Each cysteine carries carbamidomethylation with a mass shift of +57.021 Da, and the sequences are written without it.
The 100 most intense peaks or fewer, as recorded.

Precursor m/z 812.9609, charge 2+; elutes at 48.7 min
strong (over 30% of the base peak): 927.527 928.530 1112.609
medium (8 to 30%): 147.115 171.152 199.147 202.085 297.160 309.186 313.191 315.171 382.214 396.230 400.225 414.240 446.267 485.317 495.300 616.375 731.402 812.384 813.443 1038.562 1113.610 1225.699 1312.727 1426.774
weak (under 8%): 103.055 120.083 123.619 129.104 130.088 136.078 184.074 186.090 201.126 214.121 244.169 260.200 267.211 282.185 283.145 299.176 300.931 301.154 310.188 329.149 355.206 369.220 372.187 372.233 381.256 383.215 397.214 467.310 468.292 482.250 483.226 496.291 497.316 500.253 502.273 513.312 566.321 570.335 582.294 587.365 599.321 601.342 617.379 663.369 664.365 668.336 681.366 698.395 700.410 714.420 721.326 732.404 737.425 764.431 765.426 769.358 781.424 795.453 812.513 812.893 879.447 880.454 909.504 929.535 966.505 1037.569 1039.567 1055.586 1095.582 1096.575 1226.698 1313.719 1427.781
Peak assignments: 147.115 is y1, 260.200 is y2, 446.267 is y4, 616.375 is y6, 731.402 is y7, 927.527 is y9, 1055.586 is y10, 1112.609 is y11, 1225.699 is y12, 1312.727 is y13, 1426.774 is y14, 199.147 is b2, 313.191 is b3, 400.225 is b4, 513.312 is b5, 570.335 is b6, 698.395 is b7, 795.453 is b8, 129.104 is y1-H2O, 130.088 is y1-NH3, 1037.569 is y10-H2O, 1038.562 is y10-NH3, 1095.582 is y11-NH3, 382.214 is b4-H2O, 495.300 is b5-H2O, 681.366 is b7-NH3, 171.152 is a2, 485.317 is a5, 184.074 is int. NS-H2O, 186.090 is int. GQ, 201.126 is int. SL, 202.085 is int. NS, 214.121 is int. VN, 283.145 is int. GQP, 297.160 is int. NSL-H2O, 299.176 is int. LGQ, 301.154 is int. VNS, 315.171 is int. NSL, 396.230 is int. LGQP, 414.240 is int. VNSL, 383.215 is b4-H2O 13C, 617.379 is y6 13C, 732.404 is y7 13C, 928.530 is y9 13C, 929.535 is y9 13C2, 1039.567 is y10-NH3 13C, 1113.610 is y11 13C, 1226.698 is y12 13C, 1427.781 is y14 13C
Sequence: VVNSLGQPVDGLGEIK (confidence 99%)
Modified residues: none
Formula: C71H121N19O24
Precursor mass error: +14.8 ppm
Share of listed intensity explained: 73%
Backbone bonds with an ion: 12 of 15
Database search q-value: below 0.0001
Protein: ATP synthase subunit alpha (atpA, A0A2R7ZYM2)
Protein positions: 107-122
Organism: Carnobacterium divergens
Precursor neutral mass: 1623.907 Da
Order not fixed by the main ion series: G11-L12, G13-E14

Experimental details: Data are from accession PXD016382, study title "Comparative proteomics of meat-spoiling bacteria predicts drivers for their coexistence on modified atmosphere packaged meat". Sample details: material: bacterial cells; medium: meat simulation medium; time: exponential growth phase. The proteins underwent trypsin digestion. The mass spectrometer used was Q Exactive HF-X, with HCD as the fragmentation method.